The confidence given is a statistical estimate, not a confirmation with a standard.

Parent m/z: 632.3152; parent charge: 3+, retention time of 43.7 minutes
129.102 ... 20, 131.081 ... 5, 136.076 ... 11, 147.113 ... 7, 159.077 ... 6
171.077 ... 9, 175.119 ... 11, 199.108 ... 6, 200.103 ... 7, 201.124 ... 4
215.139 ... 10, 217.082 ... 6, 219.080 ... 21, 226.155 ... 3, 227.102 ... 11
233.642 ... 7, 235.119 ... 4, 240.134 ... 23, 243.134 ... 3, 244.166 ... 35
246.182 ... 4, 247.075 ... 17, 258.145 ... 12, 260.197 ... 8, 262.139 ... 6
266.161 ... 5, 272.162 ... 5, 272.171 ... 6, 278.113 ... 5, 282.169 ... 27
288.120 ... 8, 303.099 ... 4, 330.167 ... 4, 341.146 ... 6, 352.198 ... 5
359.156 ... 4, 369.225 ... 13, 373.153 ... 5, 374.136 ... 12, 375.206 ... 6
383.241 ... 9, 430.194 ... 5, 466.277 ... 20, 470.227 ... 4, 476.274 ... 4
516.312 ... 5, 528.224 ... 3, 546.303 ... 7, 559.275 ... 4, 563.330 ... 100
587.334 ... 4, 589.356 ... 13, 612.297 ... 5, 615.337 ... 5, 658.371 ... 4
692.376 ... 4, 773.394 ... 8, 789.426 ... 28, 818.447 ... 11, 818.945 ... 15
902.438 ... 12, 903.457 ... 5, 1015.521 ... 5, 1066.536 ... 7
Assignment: SAISEAAAQYNPEPPPPR [very high]
Mods: none | Formula: C83H127N23O28 | Calculated mass: 1893.9221 Da | Mass error: +0.9 ppm | Share of listed intensity explained: 56% | Cleavages seen: 11 of 17 | Species: Homo sapiens | Measured neutral mass: 1893.924 Da
Peaks accounted for:
a(2): 131.08
Y immonium: 136.08
b(2): 159.08
y(1): 175.12
internal-PE-CO: 199.11
internal-AQ: 200.10
internal-IS: 201.12
internal-SE: 217.08
internal-PE: 227.10
y(4)++: 233.64
a(3): 244.17
b(3): 272.16
y(2): 272.17
internal-YN: 278.11
y(5)++: 282.17
internal-SEA: 288.12
internal-ISE: 330.17
internal-NPE: 341.15
y(3)-NH3: 352.20
internal-SEAA: 359.16
y(3): 369.23
y(4): 466.28
b(5)-H2O: 470.23
y(5)-NH3: 546.30
b(6): 559.28
y(5): 563.33
b(7)-H2O: 612.30
y(6): 692.38
y(7): 789.43
y(9): 1066.54

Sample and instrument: Sample origin: Homo sapiens. The sample: clinical group: histologically normal; time: adult; material: monocytes; extract: basic reversed-phase peptide fractionation; method: basic reversed-phase fractionation, LTQ Orbitrap Elite; fraction: 22. Acquired with HCD fragmentation.